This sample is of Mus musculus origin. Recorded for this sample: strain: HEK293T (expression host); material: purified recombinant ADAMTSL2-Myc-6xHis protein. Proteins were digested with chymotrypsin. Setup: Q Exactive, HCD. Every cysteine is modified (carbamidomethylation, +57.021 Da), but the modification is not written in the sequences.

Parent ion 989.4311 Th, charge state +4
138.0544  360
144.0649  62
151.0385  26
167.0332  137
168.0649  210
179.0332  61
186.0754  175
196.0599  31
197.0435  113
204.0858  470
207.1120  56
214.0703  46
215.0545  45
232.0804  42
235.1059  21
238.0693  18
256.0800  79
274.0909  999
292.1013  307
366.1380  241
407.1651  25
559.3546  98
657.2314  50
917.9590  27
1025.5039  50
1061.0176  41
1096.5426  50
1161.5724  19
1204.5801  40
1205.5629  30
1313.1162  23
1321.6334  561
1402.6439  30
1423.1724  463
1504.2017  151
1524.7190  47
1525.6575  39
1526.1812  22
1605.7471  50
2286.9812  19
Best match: no reliable match